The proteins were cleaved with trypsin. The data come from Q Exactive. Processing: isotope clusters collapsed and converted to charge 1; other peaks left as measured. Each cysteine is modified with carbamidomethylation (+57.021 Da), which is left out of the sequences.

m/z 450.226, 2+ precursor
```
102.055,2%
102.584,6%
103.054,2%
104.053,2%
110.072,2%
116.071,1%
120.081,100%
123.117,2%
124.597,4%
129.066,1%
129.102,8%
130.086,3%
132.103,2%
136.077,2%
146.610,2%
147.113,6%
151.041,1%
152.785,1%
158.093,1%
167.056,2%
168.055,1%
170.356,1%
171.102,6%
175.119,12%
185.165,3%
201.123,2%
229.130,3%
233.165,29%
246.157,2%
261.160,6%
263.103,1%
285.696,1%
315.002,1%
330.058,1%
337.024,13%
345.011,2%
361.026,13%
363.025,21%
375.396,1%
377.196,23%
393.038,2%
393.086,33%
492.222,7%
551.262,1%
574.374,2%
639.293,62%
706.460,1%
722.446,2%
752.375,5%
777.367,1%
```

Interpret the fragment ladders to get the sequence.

Charge 2+ and m/z 450.226 put the neutral mass of the precursor at 898.437 Da.

Beginning at water plus a proton (19.018), read the y ions from the C-terminus:
y1 175.119: +156.101 = R
y2 246.157: +71.038 = A
y3 377.196: +131.039 = M
y4 492.222: +115.026 = D
y5 639.293: +147.071 = F
y6 752.375: +113.082 = L/I
From the final y ion to the full peptide (MH+): 147.07 = F

We match the spectrum to FLFDMAR, calculated mass 898.437 Da. These steps cannot tell L from I.

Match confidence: 99%
Assignments: {"F immonium": 120.081, "y5": 639.293, "a2": 233.165, "y3": 377.196, "y1": 175.119, "y4": 492.222, "b2": 261.160, "y6": 752.375, "y2-NH3": 229.130, "y2": 246.157, "M immonium": 104.053, "internal FD": 263.103, "y1-NH3": 158.093}